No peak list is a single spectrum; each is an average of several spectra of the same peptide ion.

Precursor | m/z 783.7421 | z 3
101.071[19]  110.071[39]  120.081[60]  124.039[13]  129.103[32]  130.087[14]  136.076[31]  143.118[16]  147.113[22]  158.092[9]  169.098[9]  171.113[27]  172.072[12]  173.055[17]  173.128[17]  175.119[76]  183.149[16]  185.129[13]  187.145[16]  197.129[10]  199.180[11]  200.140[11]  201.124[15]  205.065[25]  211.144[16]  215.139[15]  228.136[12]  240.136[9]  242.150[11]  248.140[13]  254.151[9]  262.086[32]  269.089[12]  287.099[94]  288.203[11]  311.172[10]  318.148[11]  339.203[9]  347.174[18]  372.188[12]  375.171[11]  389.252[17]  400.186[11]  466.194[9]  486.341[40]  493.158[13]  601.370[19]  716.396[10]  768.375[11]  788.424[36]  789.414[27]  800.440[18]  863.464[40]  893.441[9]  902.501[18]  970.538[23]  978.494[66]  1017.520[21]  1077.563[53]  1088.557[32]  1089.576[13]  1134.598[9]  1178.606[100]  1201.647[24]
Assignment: LLC[Carbamidomethyl]KEKDGNITVDFDDVVIR, 99%
Modifications: carbamidomethylation on C3 | Chemical formula: C102H169N27O34S | Calculated mass: 2348.2046 Da | Share of listed intensity explained: 42% | Order not fixed by the main ion series: L1-I10
Assigned peaks:
120.081 immonium F
158.092 y1-NH3+
175.119 y1+
199.180 a2+
287.099 internal DGN
288.203 y2+
400.186 internal DGNI
486.341 y4+
493.158 internal DFDD
601.370 y5+
716.396 y6+
863.464 y7+
978.494 y8+
1077.563 y9+
1178.606 y10+

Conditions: Material from Escherichia coli was analysed. The fragmentation method was HCD.